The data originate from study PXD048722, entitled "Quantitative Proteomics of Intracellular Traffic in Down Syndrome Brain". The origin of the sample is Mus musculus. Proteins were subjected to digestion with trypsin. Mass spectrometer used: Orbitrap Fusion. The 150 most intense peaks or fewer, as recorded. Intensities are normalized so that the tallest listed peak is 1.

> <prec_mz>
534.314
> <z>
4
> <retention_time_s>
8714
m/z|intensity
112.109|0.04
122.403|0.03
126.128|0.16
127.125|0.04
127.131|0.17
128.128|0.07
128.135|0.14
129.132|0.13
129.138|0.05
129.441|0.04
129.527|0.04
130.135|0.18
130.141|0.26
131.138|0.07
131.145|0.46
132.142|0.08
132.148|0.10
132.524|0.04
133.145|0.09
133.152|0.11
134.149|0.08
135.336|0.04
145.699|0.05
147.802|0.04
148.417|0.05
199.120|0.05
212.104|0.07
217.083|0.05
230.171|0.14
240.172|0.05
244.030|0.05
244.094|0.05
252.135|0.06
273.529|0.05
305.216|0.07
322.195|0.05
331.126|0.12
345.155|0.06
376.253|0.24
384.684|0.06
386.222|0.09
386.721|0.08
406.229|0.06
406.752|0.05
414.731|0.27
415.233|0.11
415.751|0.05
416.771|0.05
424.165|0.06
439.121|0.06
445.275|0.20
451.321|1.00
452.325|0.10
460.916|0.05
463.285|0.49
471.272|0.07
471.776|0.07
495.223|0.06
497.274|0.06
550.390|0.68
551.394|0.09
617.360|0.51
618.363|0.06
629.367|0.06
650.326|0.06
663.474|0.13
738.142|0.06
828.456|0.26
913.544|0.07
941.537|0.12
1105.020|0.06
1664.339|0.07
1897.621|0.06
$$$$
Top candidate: (tmtpro)-ASPGPGGLSGGESLLVK(tmtpro) - 99%
Elemental formula: C82[13C]14H162N20[15N]4O29
Backbone bonds with an ion: 8 of 16
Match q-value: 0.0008
Taxon: Mus musculus
Peak assignments: 451.321 y1, 550.390 y2, 663.474 y3, 376.253 b1, 463.285 b2, 617.360 b4, 828.456 b7, 941.537 b8, 445.275 b2-18, 913.544 a8, 212.104 internal GPG, 217.083 internal ES, 244.094 internal GGE, 252.135 internal PGP, 331.126 internal SGGE, 305.216 whole tag, 126.128 reporter ion, 127.125 reporter ion, 127.131 reporter ion, 128.128 reporter ion, 128.135 reporter ion, 129.132 reporter ion, 129.138 reporter ion, 130.135 reporter ion, 130.141 reporter ion, 131.138 reporter ion, 131.145 reporter ion, 132.142 reporter ion, 132.148 reporter ion, 133.145 reporter ion, 133.152 reporter ion, 134.149 reporter ion, 452.325 y1 isotope, 551.394 y2 isotope, 618.363 b4 isotope